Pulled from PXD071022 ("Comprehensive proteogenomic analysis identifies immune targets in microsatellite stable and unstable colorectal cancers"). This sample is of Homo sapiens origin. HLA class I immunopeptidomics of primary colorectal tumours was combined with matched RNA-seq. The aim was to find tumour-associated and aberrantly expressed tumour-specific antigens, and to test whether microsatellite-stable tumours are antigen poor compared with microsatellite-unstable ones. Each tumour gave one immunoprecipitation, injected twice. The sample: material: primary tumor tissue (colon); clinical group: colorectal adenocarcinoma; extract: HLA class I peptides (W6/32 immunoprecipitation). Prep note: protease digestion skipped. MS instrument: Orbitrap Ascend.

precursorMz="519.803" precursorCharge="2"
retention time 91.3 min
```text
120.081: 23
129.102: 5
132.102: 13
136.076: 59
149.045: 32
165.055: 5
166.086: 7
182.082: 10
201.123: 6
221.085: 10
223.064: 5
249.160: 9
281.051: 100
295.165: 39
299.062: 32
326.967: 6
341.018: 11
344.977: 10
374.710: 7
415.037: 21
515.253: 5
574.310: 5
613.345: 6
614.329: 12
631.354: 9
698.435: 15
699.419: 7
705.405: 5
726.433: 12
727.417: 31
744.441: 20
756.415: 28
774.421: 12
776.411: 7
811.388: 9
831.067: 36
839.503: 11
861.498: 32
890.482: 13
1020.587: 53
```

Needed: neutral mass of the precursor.
1037.591 Da; that is (m/z − 1.00728) times 2.

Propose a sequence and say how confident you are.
{"QAFKGVIYL": 0.99}

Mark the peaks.
y_1 132.102, y_2 295.165, y_7 839.503, b_6 631.354, b_7 744.441, b_6-18 613.345, b_6-17 614.329, b_7-18 726.433, b_7-17 727.417, b_8-17 890.482, Imm-F 120.081, Imm-Y 136.076